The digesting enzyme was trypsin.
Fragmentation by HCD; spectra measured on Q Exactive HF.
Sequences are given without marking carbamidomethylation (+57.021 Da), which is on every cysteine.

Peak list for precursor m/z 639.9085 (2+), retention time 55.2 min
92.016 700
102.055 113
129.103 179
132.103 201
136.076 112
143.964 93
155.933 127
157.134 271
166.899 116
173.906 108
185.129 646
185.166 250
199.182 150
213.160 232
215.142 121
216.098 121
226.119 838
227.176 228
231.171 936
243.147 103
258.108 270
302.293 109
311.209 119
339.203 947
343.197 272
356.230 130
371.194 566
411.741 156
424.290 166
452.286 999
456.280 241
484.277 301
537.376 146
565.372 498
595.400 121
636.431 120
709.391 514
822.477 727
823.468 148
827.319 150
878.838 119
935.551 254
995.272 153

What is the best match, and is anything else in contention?
* IAEGIPQLLIVL, near certain, 99%

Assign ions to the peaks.
ion	m/z
immonium E	102.055
y1	132.103
a2	157.134
b2	185.129
y2-H2O	213.160
y2	231.171
internal-AEG	258.108
internal-IPQ	339.203
a4	343.197
b4	371.194
internal-IPQL	452.286
a5	456.280
b5	484.277
internal-PQLLI	565.372
b7	709.391
b8	822.477
b9	935.551

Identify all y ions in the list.
y1 and y2.

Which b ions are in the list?
b2, b4, b5, b7, b8 and b9.

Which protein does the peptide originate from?
Collagen alpha-3(VI) chain (COL6A3, A0A8D0XST9), residues 1127 to 1138 (not unique: other genes encoding it, 97).